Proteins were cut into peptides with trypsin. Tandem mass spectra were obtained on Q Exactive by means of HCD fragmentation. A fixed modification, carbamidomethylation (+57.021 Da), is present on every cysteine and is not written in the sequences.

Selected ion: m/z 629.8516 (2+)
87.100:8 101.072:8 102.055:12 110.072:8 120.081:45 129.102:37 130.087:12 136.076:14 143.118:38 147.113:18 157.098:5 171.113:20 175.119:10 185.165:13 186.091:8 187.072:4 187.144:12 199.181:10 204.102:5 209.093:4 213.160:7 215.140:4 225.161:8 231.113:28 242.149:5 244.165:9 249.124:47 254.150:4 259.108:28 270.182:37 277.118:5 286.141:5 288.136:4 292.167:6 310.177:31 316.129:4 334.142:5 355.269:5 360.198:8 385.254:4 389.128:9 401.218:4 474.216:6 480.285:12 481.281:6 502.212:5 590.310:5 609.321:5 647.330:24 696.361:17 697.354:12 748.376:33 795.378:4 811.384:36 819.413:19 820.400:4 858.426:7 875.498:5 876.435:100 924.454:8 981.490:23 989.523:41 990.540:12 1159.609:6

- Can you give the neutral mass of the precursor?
  The neutral mass is 1257.689 Da, from (m/z − 1.00728) × 2.

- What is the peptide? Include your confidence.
  - VGILGATGMVGQR (confidence 0.99)

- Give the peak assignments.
  101.07 [immonium Q]; 129.10 [a2]; 157.10 [b2]; 175.12 [y1]; 242.15 [internal-LGA]; 270.18 [b3]; 288.14 [internal-GMV]; 360.20 [y3]; 590.31 [y5]; 647.33 [y6]; 748.38 [y7]; 819.41 [y8]; 858.43 [y9-H2O]; 876.44 [y9]; 989.52 [y10]
Probably mixed in: EFGLDSEGIYK, 2+, precursor 629.30. Ions: 147.11 [y1]; 277.12 [b2]; 310.18 [y2]; 334.14 [b3]; 480.29 [y4]; 609.32 [y5]; 696.36 [y6]; 811.38 [y7]; 981.49 [y9]